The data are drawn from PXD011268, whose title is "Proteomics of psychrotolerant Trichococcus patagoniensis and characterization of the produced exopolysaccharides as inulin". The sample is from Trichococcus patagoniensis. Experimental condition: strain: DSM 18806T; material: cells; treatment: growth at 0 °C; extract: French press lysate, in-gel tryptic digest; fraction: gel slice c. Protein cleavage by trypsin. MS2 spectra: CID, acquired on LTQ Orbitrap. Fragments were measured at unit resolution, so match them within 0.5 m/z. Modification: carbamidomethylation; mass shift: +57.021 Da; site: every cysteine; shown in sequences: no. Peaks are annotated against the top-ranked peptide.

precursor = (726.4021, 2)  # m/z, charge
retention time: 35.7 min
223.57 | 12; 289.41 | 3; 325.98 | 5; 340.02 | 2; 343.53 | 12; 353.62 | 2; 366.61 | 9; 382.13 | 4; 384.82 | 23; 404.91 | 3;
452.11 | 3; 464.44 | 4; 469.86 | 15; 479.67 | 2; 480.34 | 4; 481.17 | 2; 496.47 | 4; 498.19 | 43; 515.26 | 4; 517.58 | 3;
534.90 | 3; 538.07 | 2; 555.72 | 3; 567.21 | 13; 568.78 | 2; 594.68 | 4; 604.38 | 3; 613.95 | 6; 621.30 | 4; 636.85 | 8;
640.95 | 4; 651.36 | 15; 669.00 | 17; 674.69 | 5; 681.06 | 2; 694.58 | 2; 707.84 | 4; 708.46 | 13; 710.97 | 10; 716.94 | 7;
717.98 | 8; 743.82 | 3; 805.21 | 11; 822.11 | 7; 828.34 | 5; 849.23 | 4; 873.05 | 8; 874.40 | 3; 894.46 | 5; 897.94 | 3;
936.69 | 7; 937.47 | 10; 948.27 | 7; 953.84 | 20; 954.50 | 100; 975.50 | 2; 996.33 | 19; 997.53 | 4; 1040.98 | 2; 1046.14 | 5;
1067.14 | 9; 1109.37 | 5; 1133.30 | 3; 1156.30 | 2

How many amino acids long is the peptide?
It contains 13 residues.

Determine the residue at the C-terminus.
Arginine, written R.

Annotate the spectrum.
954.50 [y8], 1067.14 [y9 +I], 384.82 [b4], 498.19 [b5 +I], 937.47 [b9], 805.21 [b8-NH3], 567.21 [a6]

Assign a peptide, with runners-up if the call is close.
LLSAIPNLDPENR
Posterior probability: 0.95

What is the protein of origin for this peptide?
Peptide/nickel transport system ATP-binding protein (C8U37_12623, A0A2T5IAF6), residues 252 to 264.

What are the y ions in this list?
y8 and y9.